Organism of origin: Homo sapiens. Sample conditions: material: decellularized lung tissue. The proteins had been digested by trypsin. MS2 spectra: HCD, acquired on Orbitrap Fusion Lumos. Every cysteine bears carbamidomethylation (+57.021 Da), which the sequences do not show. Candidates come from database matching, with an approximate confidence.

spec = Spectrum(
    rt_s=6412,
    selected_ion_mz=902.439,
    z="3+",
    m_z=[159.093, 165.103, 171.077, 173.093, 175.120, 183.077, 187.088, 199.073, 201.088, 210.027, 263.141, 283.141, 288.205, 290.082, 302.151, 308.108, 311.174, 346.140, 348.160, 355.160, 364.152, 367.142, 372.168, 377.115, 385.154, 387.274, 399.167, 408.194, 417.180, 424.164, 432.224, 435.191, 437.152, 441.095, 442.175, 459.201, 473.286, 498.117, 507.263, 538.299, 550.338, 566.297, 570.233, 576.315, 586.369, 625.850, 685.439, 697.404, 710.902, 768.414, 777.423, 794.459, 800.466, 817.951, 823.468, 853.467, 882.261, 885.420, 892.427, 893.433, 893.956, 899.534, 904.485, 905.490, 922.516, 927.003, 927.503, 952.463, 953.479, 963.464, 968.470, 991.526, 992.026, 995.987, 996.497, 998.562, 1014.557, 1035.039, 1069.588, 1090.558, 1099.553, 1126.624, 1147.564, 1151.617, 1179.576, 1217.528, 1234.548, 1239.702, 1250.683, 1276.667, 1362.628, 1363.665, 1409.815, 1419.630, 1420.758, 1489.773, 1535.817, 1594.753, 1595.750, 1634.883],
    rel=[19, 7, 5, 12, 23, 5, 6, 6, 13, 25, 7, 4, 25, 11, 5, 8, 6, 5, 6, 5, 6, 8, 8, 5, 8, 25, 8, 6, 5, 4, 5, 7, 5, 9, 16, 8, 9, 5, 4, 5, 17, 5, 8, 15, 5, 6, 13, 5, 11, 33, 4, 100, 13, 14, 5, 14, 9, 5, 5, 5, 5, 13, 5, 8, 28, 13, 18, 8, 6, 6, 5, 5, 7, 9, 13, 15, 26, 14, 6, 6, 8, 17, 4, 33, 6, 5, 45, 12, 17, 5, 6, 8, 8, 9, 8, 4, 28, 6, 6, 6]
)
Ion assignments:
ion	m/z
y1	175.120
y2	288.205
y5	473.286
y6	586.369
y7	685.439
y8	800.466
y9	899.534
y10	1014.557
y11	1151.617
y11 2+	576.315
y12	1250.683
y12 2+	625.850
y14 2+	710.902
y15	1535.817
y15 2+	768.414
y16	1634.883
y16 2+	817.951
y17 2+	853.467
y18 2+	927.003
y19 2+	991.526
y20 2+	1035.039
y21 2+	1099.553
y22 2+	1179.576
b2	201.088
b3	348.160
y21-H2O 2+	1090.558
b2-H2O	183.077
a2	173.093
int SEF-H2O	346.140
int SEF	364.152
int CES	377.115
int SEFA	435.191
int FCE	437.152
y18 2+ iso1	927.503
y19 2+ iso1	992.026
Candidates, best first: {"EAFCESEFAVN(deam)GIVHDVDVLGAGIR": "almost certain"}
Cleavages seen: 20 of 24; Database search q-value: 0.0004; Protein: UPF0450 protein C17orf58 (C17orf58, Q2M2W7); Protein's organism: Homo sapiens